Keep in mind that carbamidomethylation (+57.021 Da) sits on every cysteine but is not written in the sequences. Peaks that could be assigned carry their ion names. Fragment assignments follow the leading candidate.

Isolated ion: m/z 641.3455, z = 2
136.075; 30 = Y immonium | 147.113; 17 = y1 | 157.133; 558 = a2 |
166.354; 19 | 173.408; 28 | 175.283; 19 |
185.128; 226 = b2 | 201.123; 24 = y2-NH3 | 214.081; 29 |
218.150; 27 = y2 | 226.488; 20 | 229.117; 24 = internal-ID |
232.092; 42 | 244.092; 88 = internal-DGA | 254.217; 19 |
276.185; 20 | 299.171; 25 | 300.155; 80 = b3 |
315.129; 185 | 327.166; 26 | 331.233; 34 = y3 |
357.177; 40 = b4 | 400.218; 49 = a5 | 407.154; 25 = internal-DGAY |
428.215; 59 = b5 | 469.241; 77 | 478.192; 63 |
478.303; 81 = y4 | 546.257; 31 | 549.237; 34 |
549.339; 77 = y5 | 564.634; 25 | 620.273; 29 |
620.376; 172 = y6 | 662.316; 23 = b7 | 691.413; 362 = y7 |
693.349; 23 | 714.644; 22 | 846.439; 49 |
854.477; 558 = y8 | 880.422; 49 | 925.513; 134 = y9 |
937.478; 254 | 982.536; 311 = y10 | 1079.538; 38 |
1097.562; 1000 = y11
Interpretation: AIDGAYAAAFLAK
Estimated probability: 99%
Runners-up: none found
Modified residues: none
Calculated monoisotopic mass: 1280.6765 Da
Precursor mass error: -0.0 ppm
Cleavages seen: 11 of 12
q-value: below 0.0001
Precursor neutral mass: 1280.676 Da
Order not shown by the fragments: A1-I2

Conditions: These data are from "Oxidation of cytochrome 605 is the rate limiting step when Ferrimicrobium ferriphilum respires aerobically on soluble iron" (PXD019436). The sample was obtained from Ferrimicrobium acidiphilum DSM 19497. Sample conditions: strain: DSM 19497; material: cells. The protein sample was treated with trypsin for digestion. Instrument: Orbitrap Fusion (fragmentation by HCD).